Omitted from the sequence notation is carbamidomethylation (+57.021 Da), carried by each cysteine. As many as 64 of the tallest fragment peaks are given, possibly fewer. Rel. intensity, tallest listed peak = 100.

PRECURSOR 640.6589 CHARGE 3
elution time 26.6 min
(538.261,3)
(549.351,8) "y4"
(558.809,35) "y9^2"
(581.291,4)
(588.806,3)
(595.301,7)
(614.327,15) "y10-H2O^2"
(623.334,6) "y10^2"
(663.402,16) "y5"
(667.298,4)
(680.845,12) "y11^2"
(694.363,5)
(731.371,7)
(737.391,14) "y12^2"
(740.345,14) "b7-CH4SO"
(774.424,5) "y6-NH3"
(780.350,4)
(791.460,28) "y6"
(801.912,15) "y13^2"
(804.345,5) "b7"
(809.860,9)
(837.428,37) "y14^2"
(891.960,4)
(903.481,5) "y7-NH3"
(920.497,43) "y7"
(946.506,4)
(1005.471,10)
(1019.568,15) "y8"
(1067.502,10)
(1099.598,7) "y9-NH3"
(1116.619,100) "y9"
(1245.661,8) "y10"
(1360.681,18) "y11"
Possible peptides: {"M(ox)VAELDEPVEQNFVRK": 0.99}
Mods: oxidation on M1
Monoisotopic mass: 1918.9459 Da
Bonds covered: 11 of 15
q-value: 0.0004
Stretches of unproven order: M1-V2, F13-K16

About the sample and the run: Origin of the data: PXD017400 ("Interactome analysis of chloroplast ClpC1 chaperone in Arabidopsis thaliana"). The sample material stems from Arabidopsis thaliana. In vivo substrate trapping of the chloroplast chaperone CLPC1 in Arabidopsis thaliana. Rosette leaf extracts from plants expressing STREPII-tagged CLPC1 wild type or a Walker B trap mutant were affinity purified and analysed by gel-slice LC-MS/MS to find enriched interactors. Recorded for this sample: material: rosette leaf, StrepTactin affinity eluate. The peptides come from proteins digested with trypsin. Source instrument: Q Exactive.